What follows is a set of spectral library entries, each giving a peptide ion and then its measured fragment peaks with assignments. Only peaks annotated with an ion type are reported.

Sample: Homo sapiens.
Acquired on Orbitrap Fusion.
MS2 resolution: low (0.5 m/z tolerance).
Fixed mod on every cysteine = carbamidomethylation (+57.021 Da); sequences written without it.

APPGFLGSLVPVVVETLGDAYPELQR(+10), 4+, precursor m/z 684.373
169.07 15 b2
185.08 15 y1
296.10 18 y2-NH3
313.09 10 y2
326.88 41 y5^2
426.20 17 y3
470.25 9 b5
555.30 17 y4
618.09 8 b13^2
634.39 7 y5-H2O
640.30 8 b7
652.36 100 y5
653.35 28 y5+i
709.34 12 b8-H2O
727.32 14 b8
815.37 16 y6
816.34 10 y6+i
822.46 8 b9-H2O
840.40 28 b9
841.36 14 b9+i
886.38 11 y7
939.49 36 b10
940.46 27 b10+i
1058.47 23 y9
1059.41 13 y9+i
1135.57 8 b12
1171.50 10 y10
ID confidence: 0.99

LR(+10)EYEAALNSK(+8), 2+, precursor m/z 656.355
137.10 56 y1-H2O
155.07 31 y1
224.09 21 y2-H2O
242.13 73 y2
339.13 31 y3-NH3
356.13 40 y3
469.25 17 y4
701.39 27 b5
702.30 11 b5+i
772.33 32 b6
773.36 16 b6+i
815.38 25 a7
843.40 100 b7
844.37 45 b7+i
938.48 17 b8-H2O
956.45 72 b8
957.47 42 b8+i
1042.49 25 a9
1070.46 57 b9
1071.47 36 b9+i
1129.52 16 a10
1157.52 13 b10
ID confidence: 0.99